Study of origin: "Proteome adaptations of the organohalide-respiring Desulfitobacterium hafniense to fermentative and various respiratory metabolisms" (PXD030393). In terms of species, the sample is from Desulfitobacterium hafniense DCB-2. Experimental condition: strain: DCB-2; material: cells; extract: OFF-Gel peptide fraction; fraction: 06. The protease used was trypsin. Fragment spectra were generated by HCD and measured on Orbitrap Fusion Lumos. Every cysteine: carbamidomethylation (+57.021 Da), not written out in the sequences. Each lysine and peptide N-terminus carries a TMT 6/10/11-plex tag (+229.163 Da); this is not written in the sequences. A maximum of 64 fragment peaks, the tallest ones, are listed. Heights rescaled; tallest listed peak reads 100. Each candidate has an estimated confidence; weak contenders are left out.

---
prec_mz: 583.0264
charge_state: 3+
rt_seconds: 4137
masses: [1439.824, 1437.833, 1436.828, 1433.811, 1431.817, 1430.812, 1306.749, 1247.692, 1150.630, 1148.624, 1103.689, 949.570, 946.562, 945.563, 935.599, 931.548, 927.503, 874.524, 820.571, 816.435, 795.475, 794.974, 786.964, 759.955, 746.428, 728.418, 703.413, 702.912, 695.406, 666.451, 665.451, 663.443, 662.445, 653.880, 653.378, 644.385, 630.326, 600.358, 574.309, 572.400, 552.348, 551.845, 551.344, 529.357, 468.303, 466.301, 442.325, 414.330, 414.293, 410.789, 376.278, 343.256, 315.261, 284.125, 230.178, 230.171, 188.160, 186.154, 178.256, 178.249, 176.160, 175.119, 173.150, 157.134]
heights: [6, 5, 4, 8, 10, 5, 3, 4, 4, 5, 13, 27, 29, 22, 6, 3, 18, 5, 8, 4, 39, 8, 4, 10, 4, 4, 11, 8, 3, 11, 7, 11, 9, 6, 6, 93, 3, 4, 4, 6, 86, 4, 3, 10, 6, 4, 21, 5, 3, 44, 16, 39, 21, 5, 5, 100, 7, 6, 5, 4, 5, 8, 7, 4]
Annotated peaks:
230.17 whole tag
284.13 internal DPA
315.26 a1
343.26 b1
376.28 y1
410.79 y3²⁺
414.33 a2
442.33 b2
468.30 y4²⁺
529.36 b3
552.35 y6²⁺
644.39 b4
653.38 y8²⁺
653.88 y8²⁺ M+1
702.91 y9²⁺
703.41 y9²⁺ M+1
728.42 internal PADSK
820.57 y3
927.50 b7
935.60 y4
1103.69 y6
First choice: LVSDPADSKK
How sure: 99%
Calculated monoisotopic mass: 1746.0496 Da
Precursor mass error: +4.5 ppm
Explained intensity: 61%
Backbone bonds with an ion: 7 of 9
Protein match: Putative cell wall binding repeat 2-containing protein (Dhaf_4483, B8FWI6)
Specificity: one end was not made by the enzyme
Order not fixed by the main ion series: P5-A6, S8-K9